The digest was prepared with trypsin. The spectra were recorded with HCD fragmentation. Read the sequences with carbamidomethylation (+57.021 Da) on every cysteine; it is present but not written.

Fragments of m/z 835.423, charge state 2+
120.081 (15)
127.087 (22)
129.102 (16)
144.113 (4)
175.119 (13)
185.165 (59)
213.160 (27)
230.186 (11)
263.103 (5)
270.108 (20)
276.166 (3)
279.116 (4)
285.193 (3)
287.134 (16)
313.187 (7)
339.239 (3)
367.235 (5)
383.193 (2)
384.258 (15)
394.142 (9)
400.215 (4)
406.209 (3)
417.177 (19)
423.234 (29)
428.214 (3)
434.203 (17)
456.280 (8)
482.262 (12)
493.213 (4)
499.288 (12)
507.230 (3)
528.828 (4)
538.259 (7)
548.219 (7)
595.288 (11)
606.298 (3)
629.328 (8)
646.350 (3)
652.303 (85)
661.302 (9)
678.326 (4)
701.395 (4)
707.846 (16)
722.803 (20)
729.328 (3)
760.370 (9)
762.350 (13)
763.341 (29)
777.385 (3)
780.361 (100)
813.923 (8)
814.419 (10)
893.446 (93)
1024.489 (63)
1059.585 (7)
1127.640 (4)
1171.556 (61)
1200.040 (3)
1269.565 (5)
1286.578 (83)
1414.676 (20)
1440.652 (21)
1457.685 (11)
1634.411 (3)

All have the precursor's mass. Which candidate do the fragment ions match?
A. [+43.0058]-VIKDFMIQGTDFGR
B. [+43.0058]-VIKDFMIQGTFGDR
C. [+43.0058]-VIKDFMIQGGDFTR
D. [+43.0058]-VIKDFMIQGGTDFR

C, i.e. [+43.0058]-VIKDFMIQGGDFTR. Ion matches (b and y): 14 for A, 14 for B, 17 for C and 15 for D.

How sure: 0.99
Ion assignments:
| m/z | ion |
|---|---|
| 780.361 | y7 |
| 893.446 | y8 |
| 652.303 | y6 |
| 1286.578 | y11 |
| 1024.489 | y9 |
| 1171.556 | y10 |
| 763.341 | y7-NH3 |
| 423.234 | y3 |
| 1414.676 | y12 |
| 707.846 | y12++ |
| 384.258 | b3 |
| 120.081 | immonium F |
| 762.350 | y7-H2O |
| 175.119 | y1 |
| 499.288 | b4 |
| 482.262 | b4-NH3 |
| 595.288 | y5 |
| 760.370 | b6-NH3 |
| 394.142 | internal DFM |
| 629.328 | b5-NH3 |
| 538.259 | y4 |
| 263.103 | internal DF |
| 367.235 | b3-NH3 |
| 1269.565 | y11-NH3 |
| 279.116 | internal FM |
| 276.166 | y2 |
| 777.385 | b6 |
| 646.350 | b5 |
| 507.230 | internal DFMI |
| 406.209 | y3-NH3 |